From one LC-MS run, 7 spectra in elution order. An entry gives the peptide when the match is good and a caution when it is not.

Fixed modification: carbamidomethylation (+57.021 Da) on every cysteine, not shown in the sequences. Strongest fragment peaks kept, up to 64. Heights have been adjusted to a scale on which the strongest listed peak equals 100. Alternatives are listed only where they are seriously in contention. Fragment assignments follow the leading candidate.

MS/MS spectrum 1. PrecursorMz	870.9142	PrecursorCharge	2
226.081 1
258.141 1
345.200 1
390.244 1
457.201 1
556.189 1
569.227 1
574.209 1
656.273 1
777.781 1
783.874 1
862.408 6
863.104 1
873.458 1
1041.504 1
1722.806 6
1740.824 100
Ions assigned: precursor = 1740.824, precursor-NH3^2+ = 862.408, b2-H2O = 226.081, b5-H2O = 556.189, b5 = 574.209, y2-H2O = 258.141
Proposed peptides:
* ENSQDVKDVYSSLEK (confidence 60%)

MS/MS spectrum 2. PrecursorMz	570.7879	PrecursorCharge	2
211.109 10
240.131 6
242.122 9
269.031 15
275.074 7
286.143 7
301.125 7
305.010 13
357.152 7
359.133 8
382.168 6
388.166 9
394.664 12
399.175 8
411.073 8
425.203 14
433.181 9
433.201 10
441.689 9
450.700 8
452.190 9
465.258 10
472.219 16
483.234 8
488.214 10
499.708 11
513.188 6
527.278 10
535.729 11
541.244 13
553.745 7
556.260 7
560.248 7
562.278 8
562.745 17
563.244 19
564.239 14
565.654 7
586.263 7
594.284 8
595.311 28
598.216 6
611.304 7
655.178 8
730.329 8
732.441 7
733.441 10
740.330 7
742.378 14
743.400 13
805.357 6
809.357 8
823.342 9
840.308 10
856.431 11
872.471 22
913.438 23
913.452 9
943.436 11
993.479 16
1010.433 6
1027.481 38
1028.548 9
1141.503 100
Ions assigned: y9 = 1027.481, y5 = 595.311, y8 = 913.438, y6 = 742.378, y3 = 425.203, y7 = 856.431, b2-NH3 = 211.109, int(NGNF) = 433.181, precursor-NH3^2+ = 562.278, b6-NH3 = 586.263, b4-NH3 = 382.168
Proposed peptides:
* INGNFGLDYK (confidence 50%)
* LNGNFGLDYK (confidence 50%)
Mass alone cannot separate the I and L versions.

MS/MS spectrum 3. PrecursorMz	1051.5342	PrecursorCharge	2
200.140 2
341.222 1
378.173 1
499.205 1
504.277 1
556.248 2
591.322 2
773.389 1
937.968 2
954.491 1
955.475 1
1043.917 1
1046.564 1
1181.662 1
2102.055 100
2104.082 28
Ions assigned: precursor = 2102.055, y17^2+ = 937.968, a2 = 200.140, y5 = 591.322, y14^2+ = 773.389, b3 = 341.222
Proposed peptides:
* NILTDSGGYQVYSLSSNRK (confidence 90%)
Intensity explained: 73%; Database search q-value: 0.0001; Protein: Queuine tRNA-ribosyltransferase (tgt, A0A1J7CDK7); Species: Flavobacterium johnsoniae; Residues the ladder does not order: N1-I2, T4-D5, S6-L14, S15-K19

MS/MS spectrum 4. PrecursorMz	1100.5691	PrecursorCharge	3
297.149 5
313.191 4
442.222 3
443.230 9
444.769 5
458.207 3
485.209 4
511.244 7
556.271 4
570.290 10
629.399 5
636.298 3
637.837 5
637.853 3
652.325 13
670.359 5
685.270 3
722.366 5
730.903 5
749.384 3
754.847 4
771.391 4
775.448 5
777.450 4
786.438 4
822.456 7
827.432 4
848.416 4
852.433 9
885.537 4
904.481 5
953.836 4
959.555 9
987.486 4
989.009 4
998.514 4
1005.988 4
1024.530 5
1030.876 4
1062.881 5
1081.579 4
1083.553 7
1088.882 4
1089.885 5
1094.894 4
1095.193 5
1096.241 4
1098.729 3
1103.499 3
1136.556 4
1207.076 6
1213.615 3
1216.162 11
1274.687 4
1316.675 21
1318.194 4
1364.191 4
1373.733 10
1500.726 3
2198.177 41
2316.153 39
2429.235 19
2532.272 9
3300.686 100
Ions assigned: y22 = 2316.153, y23 = 2429.235, b6-NH3 = 652.325, y9 = 959.555, y8^2+ = 444.769, y7 = 775.448, y26-NH3^2+ = 1364.191, precursor-NH3^3+ = 1094.894, b3 = 313.191, b5 = 556.271, y15^2+ = 786.438, b4 = 442.222, b11 = 1213.615
Proposed peptides:
* VNVENLTTIDNNSQSVINANEAAIFANAKPK (confidence 90%)
Intensity explained: 22%; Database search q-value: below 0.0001; Protein: TonB-dependent receptor (Fjoh_1696, A5FJ96); Species: Flavobacterium johnsoniae; Residues the ladder does not order: V1-V3, L6-T8, D10-N11, N12-V16, I17-A22, F25-K31

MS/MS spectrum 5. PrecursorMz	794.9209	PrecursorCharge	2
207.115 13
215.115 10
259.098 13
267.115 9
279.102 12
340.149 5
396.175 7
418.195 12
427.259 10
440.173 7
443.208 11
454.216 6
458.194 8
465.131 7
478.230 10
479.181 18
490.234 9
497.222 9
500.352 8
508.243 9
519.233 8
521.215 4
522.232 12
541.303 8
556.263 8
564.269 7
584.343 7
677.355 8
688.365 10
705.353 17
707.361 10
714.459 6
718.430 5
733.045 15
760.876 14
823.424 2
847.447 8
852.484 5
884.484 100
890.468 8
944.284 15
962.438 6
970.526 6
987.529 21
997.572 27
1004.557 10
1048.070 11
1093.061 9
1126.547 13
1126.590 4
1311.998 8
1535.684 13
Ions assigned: y8 = 884.484, y9 = 997.572, b6 = 705.353, b2 = 279.102, y6 = 688.365, y2-NH3 = 215.115, int(LEAI) = 427.259, a6 = 677.355, b4 = 521.215
Proposed peptides:
* YDLEAIPVVDELGR (confidence 90%)
Intensity explained: 33%; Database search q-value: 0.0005; Residues the ladder does not order: Y1-D2, L3-E4, P7-V8, V9-R14

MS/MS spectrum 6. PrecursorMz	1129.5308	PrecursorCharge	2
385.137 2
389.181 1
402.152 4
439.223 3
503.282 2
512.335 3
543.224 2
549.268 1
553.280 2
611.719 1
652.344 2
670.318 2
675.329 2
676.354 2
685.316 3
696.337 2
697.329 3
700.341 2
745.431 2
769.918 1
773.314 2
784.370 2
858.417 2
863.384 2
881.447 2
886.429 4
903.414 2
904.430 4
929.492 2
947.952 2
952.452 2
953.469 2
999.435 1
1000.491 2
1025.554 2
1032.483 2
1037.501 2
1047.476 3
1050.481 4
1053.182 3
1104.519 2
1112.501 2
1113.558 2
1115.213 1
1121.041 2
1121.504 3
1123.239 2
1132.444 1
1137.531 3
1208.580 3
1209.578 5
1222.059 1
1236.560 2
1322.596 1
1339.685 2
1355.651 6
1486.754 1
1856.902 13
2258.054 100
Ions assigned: precursor = 2258.054, y16 = 1856.902, y12 = 1355.651, b9 = 1050.481, y11 = 1208.580, y10 = 1137.531, b10 = 1121.504, b7-NH3 = 773.314, b10-NH3 = 1104.519, y6 = 696.337, b8 = 903.414, y8 = 952.452, b4-NH3 = 385.137, b9-H2O = 1032.483, y5 = 549.268
Proposed peptides:
* EGNTPQYLFANAQQFMAEAK (confidence 90%)
Intensity explained: 61%; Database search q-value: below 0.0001; Protein: Hydrophobic/amphiphilic exporter-1, HAE1 family (SAMN05444388_108100, A0A1M5RCR7); Species: Flavobacterium johnsoniae; Residues the ladder does not order: E1-T4, P5-L8, N11-A12, M16-K20

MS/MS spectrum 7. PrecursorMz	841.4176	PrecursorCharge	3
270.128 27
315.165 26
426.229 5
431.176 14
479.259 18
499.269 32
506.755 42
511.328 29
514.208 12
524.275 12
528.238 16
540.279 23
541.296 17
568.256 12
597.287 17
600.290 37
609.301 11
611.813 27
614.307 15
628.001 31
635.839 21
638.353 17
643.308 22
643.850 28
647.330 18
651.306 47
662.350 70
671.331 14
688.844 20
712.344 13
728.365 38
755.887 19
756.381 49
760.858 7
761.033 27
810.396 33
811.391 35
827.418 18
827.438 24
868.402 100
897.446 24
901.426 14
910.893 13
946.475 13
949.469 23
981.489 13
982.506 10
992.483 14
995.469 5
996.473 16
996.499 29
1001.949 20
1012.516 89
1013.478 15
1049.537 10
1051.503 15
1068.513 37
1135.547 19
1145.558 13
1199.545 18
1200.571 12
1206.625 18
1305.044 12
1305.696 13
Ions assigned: y8 = 868.402, b10 = 1012.516, b7 = 728.365, y10 = 1068.513, y11^2+ = 600.290, b8-NH3 = 810.396, int(TVN) = 315.165, y14^2+ = 755.887, b8 = 827.418, y11 = 1199.545, y6 = 638.353, b5 = 528.238, y10-NH3 = 1051.503, int(SLDD) = 431.176, y9 = 981.489, b13-H2O = 1305.696, b6-H2O = 609.301, b10-NH3 = 995.469
Proposed peptides:
* INGNEVTVNAPITMSLDDVFGTSK (confidence 90%)
Intensity explained: 34%; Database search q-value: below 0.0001; Protein: DUF6298 domain-containing protein (Fjoh_4090, A5FCG5); Species: Flavobacterium johnsoniae; Residues the ladder does not order: I1-E5, V6-T7, N9-A10, P11-T13, V19-K24

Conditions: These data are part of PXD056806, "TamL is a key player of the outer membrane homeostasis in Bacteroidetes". The biological source of the sample is Flavobacterium johnsoniae. The study asks what the TamA-like lipoprotein TamL does in the Bacteroidota Flavobacterium johnsoniae, using an IPTG-controlled TamL depletion strain. Cells were grown with IPTG (TamL expressed) or without it (TamL depleted), and outer membrane fractions and outer membrane vesicles were compared by label-free proteomics, with lipidomics and pull-downs as further analyses. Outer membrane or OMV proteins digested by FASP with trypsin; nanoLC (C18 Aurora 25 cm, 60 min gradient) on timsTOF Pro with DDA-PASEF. Experimental condition: medium: CYE medium. Digestion was done with trypsin. Which instrument? timsTOF Pro.